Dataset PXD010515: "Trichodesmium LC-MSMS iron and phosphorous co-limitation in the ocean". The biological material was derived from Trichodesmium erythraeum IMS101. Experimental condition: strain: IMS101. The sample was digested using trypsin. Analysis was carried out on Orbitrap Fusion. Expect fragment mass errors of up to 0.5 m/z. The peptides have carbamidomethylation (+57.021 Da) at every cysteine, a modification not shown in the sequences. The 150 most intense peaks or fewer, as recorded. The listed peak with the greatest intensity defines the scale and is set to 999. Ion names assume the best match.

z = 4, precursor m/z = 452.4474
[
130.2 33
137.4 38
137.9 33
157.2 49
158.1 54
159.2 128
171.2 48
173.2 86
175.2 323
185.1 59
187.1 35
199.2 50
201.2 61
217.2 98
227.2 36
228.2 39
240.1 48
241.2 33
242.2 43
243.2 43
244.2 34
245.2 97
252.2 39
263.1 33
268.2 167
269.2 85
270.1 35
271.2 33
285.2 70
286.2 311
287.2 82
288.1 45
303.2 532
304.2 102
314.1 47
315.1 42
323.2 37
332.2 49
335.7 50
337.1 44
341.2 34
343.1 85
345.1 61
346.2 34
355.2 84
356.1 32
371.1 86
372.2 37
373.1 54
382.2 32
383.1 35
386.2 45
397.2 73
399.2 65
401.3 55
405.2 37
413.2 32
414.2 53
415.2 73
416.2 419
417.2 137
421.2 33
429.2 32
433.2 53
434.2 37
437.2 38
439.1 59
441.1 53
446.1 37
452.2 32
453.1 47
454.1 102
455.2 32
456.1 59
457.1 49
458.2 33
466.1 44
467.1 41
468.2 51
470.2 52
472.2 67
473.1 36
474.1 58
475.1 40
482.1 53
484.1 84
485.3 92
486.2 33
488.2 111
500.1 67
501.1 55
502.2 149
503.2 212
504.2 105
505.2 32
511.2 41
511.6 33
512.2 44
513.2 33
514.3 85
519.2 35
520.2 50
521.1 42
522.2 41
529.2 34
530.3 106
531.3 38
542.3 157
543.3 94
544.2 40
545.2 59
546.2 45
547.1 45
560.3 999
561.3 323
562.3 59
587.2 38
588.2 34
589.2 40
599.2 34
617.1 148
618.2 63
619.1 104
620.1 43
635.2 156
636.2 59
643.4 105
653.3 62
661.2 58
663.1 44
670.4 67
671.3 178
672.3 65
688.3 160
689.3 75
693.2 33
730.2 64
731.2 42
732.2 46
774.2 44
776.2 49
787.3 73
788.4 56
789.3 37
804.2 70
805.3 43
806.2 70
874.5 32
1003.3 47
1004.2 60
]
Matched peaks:
m/z 175.2: y1
m/z 343.1: b3
m/z 437.2: y3
m/z 502.2: y8++
Best match: NNNFNAENTTYSFDR - high
PTMs: none | Formula: C76H107N23O29 | Monoisotopic mass: 1805.7605 Da | Precursor error: -0.0 ppm | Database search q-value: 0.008 | Organism: Trichodesmium erythraeum